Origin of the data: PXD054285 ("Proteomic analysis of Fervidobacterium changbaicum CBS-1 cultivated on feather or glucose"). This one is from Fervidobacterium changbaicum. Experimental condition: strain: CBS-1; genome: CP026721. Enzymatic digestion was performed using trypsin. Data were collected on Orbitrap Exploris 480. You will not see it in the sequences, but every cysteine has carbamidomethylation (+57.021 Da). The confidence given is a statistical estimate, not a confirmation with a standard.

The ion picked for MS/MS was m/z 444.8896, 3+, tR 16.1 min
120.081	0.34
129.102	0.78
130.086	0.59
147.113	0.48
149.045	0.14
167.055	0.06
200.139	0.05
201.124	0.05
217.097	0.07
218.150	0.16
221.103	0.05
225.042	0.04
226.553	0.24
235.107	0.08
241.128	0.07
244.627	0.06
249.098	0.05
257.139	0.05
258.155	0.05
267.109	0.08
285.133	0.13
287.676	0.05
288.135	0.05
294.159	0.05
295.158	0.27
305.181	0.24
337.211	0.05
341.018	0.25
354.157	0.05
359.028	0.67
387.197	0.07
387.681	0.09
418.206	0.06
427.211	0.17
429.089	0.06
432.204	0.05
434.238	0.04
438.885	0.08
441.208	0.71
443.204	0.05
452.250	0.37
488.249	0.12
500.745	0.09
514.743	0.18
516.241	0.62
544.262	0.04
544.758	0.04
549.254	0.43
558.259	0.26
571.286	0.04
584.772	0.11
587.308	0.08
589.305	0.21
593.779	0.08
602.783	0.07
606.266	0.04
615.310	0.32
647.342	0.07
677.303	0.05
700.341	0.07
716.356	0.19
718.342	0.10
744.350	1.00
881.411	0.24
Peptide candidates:
* TREEVEHFSAK, probability 99%
Modifications: none
Chemical formula: C57H89N17O20
Theoretical neutral mass: 1331.6470 Da
Bond coverage: 9 of 10
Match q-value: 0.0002
Protein match: M18 family aminopeptidase (CBS1_02125, A0ABX5QQN0)
Residues: 12-22
Measured neutral mass: 1331.647 Da
Order not shown by the fragments: T1-R2
Ion assignments: y1 at 147.113 | y2 at 218.150 | y3 at 305.181 | y4 at 452.250 | y5 at 589.305 | y5^2 at 295.158 | b2 at 258.155 | b3 at 387.197 | b4 at 516.241 | b5 at 615.310 | b6 at 744.350 | b7 at 881.411 | b7^2 at 441.208 | b8^2 at 514.743 | b9^2 at 558.259 | b10^2 at 593.779 | y1-H2O at 129.102 | y1-NH3 at 130.086 | y2-H2O at 200.139 | y2-NH3 at 201.124 | y4-H2O at 434.238 | y6-H2O at 700.341 | b2-NH3 at 241.128 | b7-H2O^2 at 432.204 | b9-H2O^2 at 549.254 | b10-H2O^2 at 584.772 | a4 at 488.249 | a6 at 716.356 | precursor-H2O^3 at 438.885 | int. FS-H2O at 217.097 | int. FS at 235.107 | int. EH-H2O at 249.098 | int. HF-CO at 257.139 | int. EH at 267.109 | int. HF at 285.133 | int. HFSA at 443.204 | imm(F) at 120.081